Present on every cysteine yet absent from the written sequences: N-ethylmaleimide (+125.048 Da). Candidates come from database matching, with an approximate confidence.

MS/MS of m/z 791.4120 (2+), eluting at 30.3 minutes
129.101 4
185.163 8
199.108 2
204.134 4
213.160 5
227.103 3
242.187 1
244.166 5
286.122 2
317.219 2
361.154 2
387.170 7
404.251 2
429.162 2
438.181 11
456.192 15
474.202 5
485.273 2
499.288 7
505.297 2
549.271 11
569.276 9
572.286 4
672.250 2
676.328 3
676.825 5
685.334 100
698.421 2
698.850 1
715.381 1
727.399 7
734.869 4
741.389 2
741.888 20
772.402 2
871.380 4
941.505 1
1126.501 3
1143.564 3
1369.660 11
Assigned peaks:
m/z 244.166: y2
m/z 499.288: y5
m/z 698.421: y7
m/z 941.505: y9
m/z 1143.564: y11
m/z 572.286: y11++
m/z 1369.660: y13
m/z 685.334: y13++
m/z 734.869: y14++
m/z 213.160: b2
m/z 129.101: y1-H2O
m/z 676.328: y13-H2O++
m/z 676.825: y13-NH3++
m/z 185.163: a2
m/z 199.108: int PE-CO
m/z 227.103: int PE
m/z 429.162: int PESD
m/z 672.250: int PESDNE
Shortlist:
1. IVPESDNEAKPSAPK, 99%
Formula: C68H112N18O25
Explained intensity: 60%
Source protein: RNA polymerase II-associated protein 3 (spag, Q86PC1)
Position in protein: 346-360
Protein's organism: Drosophila melanogaster
Residues the ladder does not order: P3-E4, S5-D6, N7-E8, A9-K10, P11-A13, P14-K15

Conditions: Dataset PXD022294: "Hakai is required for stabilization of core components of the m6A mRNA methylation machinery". Species of origin: Drosophila melanogaster. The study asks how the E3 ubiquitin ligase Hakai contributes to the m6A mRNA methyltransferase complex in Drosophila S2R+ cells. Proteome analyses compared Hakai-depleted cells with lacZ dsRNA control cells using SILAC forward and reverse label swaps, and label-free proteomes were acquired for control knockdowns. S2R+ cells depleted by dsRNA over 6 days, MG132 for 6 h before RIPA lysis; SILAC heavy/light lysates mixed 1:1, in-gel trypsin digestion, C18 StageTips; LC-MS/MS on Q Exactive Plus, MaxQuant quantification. Sample details: strain: S2R+; material: cells; silac mix: Hakai knockdown (heavy) vs lacZ control knockdown (light), forward. The digesting enzyme was trypsin. Setup: Q Exactive Plus, HCD.